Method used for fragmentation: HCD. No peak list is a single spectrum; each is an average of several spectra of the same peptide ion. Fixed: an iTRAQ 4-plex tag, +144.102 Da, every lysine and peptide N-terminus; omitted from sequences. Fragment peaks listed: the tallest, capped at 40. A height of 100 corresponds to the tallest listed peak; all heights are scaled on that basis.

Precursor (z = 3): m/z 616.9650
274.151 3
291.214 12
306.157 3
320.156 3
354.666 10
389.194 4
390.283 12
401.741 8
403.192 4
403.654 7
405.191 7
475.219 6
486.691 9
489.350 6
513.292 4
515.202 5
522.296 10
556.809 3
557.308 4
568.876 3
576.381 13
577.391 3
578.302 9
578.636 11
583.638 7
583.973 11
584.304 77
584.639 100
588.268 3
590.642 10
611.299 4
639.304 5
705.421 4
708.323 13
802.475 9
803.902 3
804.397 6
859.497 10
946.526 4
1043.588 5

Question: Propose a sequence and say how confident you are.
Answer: EMPHS[Phospho]PSGPESVVK
How sure: 99%

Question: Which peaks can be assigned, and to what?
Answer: 274.151 b1+, 291.214 y1+, 320.156 b4++, 354.666 b5-H3PO4++, 390.283 y2+, 401.741 y6++, 403.192 b6-H3PO4++, 403.654 b5++, 405.191 b2+, 475.219 b8-H3PO4++, 486.691 b7-H2O++, 489.350 y3+, 513.292 y9-H2O++, 515.202 b8-H2O++, 522.296 y9++, 556.809 y10-H3PO4++, 557.308 y10-H3PO4++ M+1, 576.381 y4+, 577.391 y4+ M+1, 584.304 precursor-H3PO4+++, 584.639 precursor-H3PO4+++ M+1, 588.268 b10-H3PO4++, 611.299 a4+, 639.304 b4+, 705.421 y5+, 708.323 b5-H3PO4+, 802.475 y6+, 859.497 y7+, 946.526 y8+, 1043.588 y9+